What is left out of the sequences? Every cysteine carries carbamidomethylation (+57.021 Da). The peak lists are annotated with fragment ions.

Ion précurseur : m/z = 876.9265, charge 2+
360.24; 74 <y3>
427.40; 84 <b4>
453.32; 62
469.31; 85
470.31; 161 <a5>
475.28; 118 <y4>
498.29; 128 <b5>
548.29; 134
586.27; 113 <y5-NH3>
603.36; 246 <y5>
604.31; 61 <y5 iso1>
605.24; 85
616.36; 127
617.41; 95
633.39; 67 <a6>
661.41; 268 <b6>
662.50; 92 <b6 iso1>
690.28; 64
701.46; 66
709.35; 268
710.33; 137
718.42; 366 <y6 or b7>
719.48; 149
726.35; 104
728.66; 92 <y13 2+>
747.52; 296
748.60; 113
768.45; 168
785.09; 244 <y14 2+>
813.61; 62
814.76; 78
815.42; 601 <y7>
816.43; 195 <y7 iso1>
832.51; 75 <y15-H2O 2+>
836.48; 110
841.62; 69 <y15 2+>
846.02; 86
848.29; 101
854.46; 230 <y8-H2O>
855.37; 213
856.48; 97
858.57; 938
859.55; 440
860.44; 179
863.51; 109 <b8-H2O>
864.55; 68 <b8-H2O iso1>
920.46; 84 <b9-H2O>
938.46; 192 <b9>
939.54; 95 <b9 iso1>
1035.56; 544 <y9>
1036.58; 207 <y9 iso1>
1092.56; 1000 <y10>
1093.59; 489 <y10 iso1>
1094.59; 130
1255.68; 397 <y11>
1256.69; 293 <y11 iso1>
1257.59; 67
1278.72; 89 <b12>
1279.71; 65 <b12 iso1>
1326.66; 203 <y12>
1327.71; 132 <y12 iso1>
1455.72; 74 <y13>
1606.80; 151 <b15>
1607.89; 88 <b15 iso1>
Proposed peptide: ALIEAYGYGPDQDNVK (99%)
Chemical formula: C78H117N19O27
Calculated mass: 1751.8366 Da
Precursor error: +1.0 ppm
Explained intensity: 63%
Backbone bonds with an ion: 12 of 15

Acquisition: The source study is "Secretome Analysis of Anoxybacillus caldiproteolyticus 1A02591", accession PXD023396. The material is from Thermaerobacillus caldiproteolyticus. Sample conditions: strain: 1A02591; material: culture supernatant (secretome); medium: casein medium (0.3% casein, 0.2% yeast extract, artificial seawater, pH 7.5); time: 12 h growth at 55°C; extract: TCA/acetone precipitated proteins, trypsin digest; genome: JAEILW000000000. The protease here was trypsin. Spectra were recorded on LTQ Orbitrap Elite using CID fragmentation. Expect fragment mass errors of up to 0.5 m/z.